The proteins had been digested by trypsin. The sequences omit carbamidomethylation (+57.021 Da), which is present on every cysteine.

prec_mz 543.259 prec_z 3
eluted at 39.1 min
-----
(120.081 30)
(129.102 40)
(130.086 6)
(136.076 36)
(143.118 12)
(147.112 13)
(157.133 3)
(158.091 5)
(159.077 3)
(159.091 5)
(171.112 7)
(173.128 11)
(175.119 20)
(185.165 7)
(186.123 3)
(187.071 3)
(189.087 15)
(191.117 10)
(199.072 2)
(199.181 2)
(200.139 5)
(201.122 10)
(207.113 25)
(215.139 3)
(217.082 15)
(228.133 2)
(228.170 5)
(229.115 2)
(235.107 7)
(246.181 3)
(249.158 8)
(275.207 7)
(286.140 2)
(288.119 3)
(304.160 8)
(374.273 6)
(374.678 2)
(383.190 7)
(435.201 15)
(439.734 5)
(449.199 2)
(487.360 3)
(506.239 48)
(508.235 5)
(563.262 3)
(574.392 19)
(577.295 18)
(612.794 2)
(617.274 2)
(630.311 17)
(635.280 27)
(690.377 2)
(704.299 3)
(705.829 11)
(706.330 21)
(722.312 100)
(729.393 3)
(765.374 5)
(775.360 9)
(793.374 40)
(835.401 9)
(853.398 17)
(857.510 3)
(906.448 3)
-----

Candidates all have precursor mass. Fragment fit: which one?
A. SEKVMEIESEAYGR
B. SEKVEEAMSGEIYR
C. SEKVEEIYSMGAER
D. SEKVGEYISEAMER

D, i.e. SEKVGEYISEAMER. A count of matched b and y ions gives 2 for A, 2 for B, 4 for C and 11 for D.

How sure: confident
Peak assignments:
136.076: imm Y
158.091: y1-NH3
159.077: int GE-CO
173.128: int IS-CO
175.119: y1
187.071: int GE
189.087: a2
199.072: b2-H2O
201.122: int IS
217.082: b2
228.170: int KV
286.140: int VGE
288.119: int SEA
304.160: y2
435.201: y3
506.239: y4
617.274: y5-H2O
630.311: b6
635.280: y5
704.299: y6-H2O
722.312: y6
765.374: a7
775.360: b7-H2O
793.374: b7
835.401: y7
906.448: b8